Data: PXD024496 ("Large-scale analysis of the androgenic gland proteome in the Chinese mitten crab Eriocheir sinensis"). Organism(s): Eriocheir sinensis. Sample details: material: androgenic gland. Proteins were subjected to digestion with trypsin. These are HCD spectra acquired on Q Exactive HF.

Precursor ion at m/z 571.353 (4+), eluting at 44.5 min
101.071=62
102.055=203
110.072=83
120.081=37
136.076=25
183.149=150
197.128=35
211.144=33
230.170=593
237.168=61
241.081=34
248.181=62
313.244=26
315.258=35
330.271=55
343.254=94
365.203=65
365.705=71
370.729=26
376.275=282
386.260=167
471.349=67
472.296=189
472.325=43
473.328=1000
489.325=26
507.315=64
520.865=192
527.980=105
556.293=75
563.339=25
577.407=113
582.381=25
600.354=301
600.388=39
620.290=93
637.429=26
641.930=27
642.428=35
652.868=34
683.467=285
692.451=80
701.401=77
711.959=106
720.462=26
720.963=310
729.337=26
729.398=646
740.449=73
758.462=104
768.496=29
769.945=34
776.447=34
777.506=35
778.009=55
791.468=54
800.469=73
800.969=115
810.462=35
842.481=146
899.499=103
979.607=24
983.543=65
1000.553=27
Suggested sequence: [TMT6plex]-IEQELGTEIK[TMT6plex]PIPK[TMT6plex], confident
Modifications: a TMT 6/10/11-plex tag on the N-terminus, a TMT 6/10/11-plex tag on K10 and a TMT 6/10/11-plex tag on K14; Chemical formula: C96[13C]12H183N20[15N]3O29; Calculated monoisotopic mass: 2281.3866 Da; Backbone bonds with an ion: 12 of 13; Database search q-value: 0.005; From protein: RNA helicase (A0A0D3L497); Position in protein: 371-384
Fragment assignments: 473.33 -> y2, 729.40 -> b4, 230.17 -> whole tag, 720.96 -> y9^2, 600.35 -> b3, 683.47 -> y4, 376.28 -> y1, 102.06 -> Imm-E, 520.87 -> y5^2, 472.30 -> b2, 183.15 -> int PI-28, 842.48 -> b5, 800.97 -> b10^2 iso1, 577.41 -> y6^2, 711.96 -> y9-18^2, 899.50 -> b6, 343.25 -> b1, 692.45 -> y8^2, 701.40 -> a4, 800.47 -> b10^2, 471.35 -> int IK[TMT6plex], 101.07 -> Imm-Q, 237.17 -> y2^2, 778.01 -> y10^2 iso1, 791.47 -> b10-18^2, 600.39 -> int EIK[TMT6plex], 642.43 -> y7^2 iso1, 777.51 -> y10^2, 315.26 -> a1, 211.14 -> int PI, 768.50 -> y10-18^2, 641.93 -> y7^2, 1000.55 -> b7, 582.38 -> int EIK[TMT6plex]-18